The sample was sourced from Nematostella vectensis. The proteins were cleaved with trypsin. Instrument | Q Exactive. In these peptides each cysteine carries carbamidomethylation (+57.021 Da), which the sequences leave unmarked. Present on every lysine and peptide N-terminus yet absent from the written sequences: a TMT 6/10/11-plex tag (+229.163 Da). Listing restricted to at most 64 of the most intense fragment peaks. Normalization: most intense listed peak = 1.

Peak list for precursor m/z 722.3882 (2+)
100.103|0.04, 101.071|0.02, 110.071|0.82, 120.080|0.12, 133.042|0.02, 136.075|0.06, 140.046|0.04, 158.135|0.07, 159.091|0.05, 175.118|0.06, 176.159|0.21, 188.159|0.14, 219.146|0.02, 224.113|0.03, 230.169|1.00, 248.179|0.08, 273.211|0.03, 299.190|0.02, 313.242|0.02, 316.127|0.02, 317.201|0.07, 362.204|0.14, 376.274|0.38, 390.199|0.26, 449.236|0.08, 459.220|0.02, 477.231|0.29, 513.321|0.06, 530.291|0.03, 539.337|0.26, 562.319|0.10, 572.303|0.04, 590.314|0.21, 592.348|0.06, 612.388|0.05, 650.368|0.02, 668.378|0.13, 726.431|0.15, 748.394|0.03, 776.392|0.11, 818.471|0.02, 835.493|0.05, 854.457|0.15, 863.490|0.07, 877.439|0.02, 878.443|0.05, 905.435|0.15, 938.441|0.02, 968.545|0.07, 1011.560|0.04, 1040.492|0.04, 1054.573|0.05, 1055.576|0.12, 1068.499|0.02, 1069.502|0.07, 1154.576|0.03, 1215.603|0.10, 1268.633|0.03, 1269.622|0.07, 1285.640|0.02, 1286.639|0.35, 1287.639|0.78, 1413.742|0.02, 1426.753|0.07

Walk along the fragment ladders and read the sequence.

The precursor has m/z 722.3882 and charge 2+, which gives a neutral mass of 1442.762 Da.

y ladder from the C-terminus, baseline water + proton = 19.018:
y1 376.274: +357.256 = K(+229.16)
y2 539.337: +163.063 = Y
y3 668.378: +129.041 = E
y4 854.457: +186.079 = W
y6 1054.573: +200.116 = a gap that fits L/I + S, or T + V (order open)
Gap from the last y ion to MH+: 389.20 = C(+57.02) with the terminal +229.16

Start at 1.007 (a proton) and follow the b series from the N-terminus:
b1 390.199: +389.192 = C(+57.02) with the terminal +229.16
b2 477.231: +87.032 = S
b3 590.314: +113.083 = L/I
b4 776.392: +186.078 = W
b5 905.435: +129.043 = E
b6 1068.499: +163.064 = Y
From the last b ion to the whole peptide (MH+, less water): 357.26 = K(+229.16)

The peptide assignment is CSIWEYK, for which the calculated mass is 1442.763 Da. These steps cannot tell L from I.

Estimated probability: 99%
Explained peaks: {"imm. C(cam)": 133.04, "imm. Y": 136.08, "imm. W": 159.09, "intact tag": 230.17, "a1": 362.20, "y1": 376.27, "b1": 390.20, "a2": 449.24, "b2-H2O": 459.22, "b2": 477.23, "y2": 539.34, "a3": 562.32, "b3-H2O": 572.30, "b3": 590.31, "y3-H2O": 650.37, "y3": 668.38, "a4": 748.39, "b4": 776.39, "y4": 854.46, "a5": 877.44, "b5": 905.44, "y6": 1054.57, "b6": 1068.50}